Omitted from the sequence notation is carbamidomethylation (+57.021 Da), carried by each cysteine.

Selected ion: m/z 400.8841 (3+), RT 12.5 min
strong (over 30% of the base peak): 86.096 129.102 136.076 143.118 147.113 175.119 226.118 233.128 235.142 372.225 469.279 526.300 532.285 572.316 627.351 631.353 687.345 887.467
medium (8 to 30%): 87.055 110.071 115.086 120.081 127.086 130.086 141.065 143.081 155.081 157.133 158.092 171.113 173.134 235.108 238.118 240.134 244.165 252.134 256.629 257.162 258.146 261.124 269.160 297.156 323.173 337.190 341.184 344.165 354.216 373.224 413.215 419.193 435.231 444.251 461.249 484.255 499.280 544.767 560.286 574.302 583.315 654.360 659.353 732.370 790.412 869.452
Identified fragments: 147.113 (y1 +K) | 372.225 (y3 +PQ) | 469.279 (y4 +P) | 235.142 (y4 2+) | 526.300 (y5 +G) | 627.351 (y6 +T) | 790.412 (y7 +Y) | 887.467 (y8 +P) | 574.302 (b5) | 732.370 (b7 +TG) | 129.102 (y1-H2O) | 130.086 (y1-NH3) | 257.162 (y2-H2O) | 258.146 (y2-NH3) | 354.216 (y3-H2O) | 869.452 (y8-H2O) | 435.231 (y8-H2O 2+) | 499.280 (y9-H2O 2+) | 297.156 (b3-NH3) | 87.055 (a1) | 158.092 (a2) | 252.134 (internal GPP) | 323.173 (internal PPQ) | 419.193 (internal PYTG) | 136.076 (imm Y)
Interpretation: NAKPYTGPPQK
Reliability: 99%
Modifications: none; Precursor error: +0.5 ppm; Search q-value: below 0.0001; Residues whose order the peaks leave open: N1-K3, P9-Q10

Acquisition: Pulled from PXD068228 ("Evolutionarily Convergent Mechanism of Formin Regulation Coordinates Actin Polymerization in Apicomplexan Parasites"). Source species: Toxoplasma gondii ME49. Enzyme: trypsin. MS/MS acquired on Orbitrap Eclipse.